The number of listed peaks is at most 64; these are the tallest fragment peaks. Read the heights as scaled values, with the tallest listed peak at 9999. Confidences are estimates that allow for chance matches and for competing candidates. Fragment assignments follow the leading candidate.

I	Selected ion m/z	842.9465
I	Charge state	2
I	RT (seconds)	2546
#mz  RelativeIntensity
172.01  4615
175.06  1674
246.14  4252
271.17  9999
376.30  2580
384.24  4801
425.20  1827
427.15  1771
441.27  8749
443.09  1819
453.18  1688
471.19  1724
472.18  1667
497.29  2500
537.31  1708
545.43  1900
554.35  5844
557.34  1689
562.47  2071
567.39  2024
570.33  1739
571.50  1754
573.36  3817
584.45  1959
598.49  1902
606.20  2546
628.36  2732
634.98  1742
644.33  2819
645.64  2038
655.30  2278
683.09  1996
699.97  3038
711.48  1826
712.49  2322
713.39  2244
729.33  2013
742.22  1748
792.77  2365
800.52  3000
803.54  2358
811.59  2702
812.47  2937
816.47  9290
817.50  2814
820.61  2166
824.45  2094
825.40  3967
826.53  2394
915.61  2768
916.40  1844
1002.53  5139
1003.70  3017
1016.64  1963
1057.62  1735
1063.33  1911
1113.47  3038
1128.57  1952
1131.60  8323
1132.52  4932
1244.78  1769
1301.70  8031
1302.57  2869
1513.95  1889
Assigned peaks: [(172.01, "b1"), (175.06, "y1"), (246.14, "y2"), (271.17, "b2"), (384.24, "b3"), (441.27, "b4"), (537.31, "b5-NH3"), (554.35, "b5"), (573.36, "y5"), (644.33, "y6"), (655.30, "a6"), (816.47, "y8"), (817.50, "y8 M+1"), (915.61, "y9"), (1002.53, "y10"), (1003.70, "y10 M+1"), (1131.60, "y11"), (1132.52, "y11 M+1"), (1244.78, "y12"), (1301.70, "y13"), (1302.57, "y13 M+1"), (1513.95, "y15")]
Peptide: [+43.0058]-QVIGIESVGDAVLDAR
Match confidence: 0.90
Alternative assignments: none found
Mods: carbamylation on the N-terminus | Chemical formula: C71H121N21O26 | Calculated monoisotopic mass: 1683.8792 Da | Share of listed intensity explained: 53% | Residues the ladder does not order: G9-D10, V12-D14

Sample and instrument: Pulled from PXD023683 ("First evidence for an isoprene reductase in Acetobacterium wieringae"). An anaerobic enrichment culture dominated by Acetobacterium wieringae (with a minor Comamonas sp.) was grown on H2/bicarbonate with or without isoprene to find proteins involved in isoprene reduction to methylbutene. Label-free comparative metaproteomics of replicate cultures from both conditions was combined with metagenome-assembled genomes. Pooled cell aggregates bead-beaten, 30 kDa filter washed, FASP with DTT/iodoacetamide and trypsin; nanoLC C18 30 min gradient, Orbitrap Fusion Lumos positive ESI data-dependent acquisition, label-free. Sample details: organism: enrichment culture (Acetobacterium wieringae and Comamonas sp.); material: cells; medium: H2/bicarbonate minimal medium; treatment: no isoprene; time: 10 days. Enzyme: trypsin. Mass spectrometer Orbitrap Fusion Lumos, fragmentation HCD. Low-resolution MS/MS; allow 0.5 m/z on fragment masses.